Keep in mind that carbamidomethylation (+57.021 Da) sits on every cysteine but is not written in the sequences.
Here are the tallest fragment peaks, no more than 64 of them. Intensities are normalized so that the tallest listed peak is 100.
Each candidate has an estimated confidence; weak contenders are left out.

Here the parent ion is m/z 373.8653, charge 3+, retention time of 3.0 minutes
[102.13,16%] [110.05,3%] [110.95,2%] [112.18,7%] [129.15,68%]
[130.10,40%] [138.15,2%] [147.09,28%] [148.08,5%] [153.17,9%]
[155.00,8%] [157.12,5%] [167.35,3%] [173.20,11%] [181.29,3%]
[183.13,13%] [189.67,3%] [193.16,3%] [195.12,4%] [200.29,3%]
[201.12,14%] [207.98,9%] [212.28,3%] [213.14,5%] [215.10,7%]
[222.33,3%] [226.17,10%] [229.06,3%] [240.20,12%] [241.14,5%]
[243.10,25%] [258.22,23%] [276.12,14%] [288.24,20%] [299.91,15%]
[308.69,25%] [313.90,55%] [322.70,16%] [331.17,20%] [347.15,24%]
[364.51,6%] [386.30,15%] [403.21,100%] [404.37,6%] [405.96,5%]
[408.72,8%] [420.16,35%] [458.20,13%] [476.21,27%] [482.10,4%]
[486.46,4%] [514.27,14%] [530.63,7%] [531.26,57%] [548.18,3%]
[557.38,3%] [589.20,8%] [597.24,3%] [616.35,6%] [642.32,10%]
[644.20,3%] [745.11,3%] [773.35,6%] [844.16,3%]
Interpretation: RMDKLEAEK - high, 99%
Mods: none; Theoretical neutral mass: 1118.5754 Da; Error: -1.2 ppm; Explained intensity: 51%; Bond coverage: 7 of 8; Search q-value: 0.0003; Measured neutral mass: 1118.574 Da; Residues the ladder does not order: R1-M2
Peaks accounted for:
[102.13,16%](n/a) [110.05,3%](n/a) [110.95,2%](n/a) [112.18,7%](n/a) [129.15,68%](a1+ or y1-H2O+)
[130.10,40%](n/a) [138.15,2%](n/a) [147.09,28%](y1+) [148.08,5%](n/a) [153.17,9%](n/a)
[155.00,8%](n/a) [157.12,5%](n/a) [167.35,3%](n/a) [173.20,11%](n/a) [181.29,3%](n/a)
[183.13,13%](n/a) [189.67,3%](n/a) [193.16,3%](n/a) [195.12,4%](n/a) [200.29,3%](n/a)
[201.12,14%](n/a) [207.98,9%](n/a) [212.28,3%](n/a) [213.14,5%](n/a) [215.10,7%](n/a)
[222.33,3%](n/a) [226.17,10%](n/a) [229.06,3%](n/a) [240.20,12%](n/a) [241.14,5%](n/a)
[243.10,25%](n/a) [258.22,23%](n/a) [276.12,14%](y2+) [288.24,20%](b2+) [299.91,15%](n/a)
[308.69,25%](n/a) [313.90,55%](b5-H2O++) [322.70,16%](b5++) [331.17,20%](n/a) [347.15,24%](y3+)
[364.51,6%](n/a) [386.30,15%](n/a) [403.21,100%](b3+) [404.37,6%](b3+ iso1) [405.96,5%](n/a)
[408.72,8%](n/a) [420.16,35%](n/a) [458.20,13%](y4-H2O+) [476.21,27%](y4+) [482.10,4%](n/a)
[486.46,4%](n/a) [514.27,14%](b4-NH3+) [530.63,7%](n/a) [531.26,57%](b4+) [548.18,3%](n/a)
[557.38,3%](n/a) [589.20,8%](y5+) [597.24,3%](n/a) [616.35,6%](n/a) [642.32,10%](n/a)
[644.20,3%](n/a) [745.11,3%](n/a) [773.35,6%](b6+) [844.16,3%](n/a)

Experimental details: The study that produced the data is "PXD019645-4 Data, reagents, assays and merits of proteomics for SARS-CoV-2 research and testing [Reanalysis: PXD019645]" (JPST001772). Digested with trypsin. Acquisition was done on Orbitrap Fusion Lumos. MS2 resolution: low (0.5 m/z tolerance).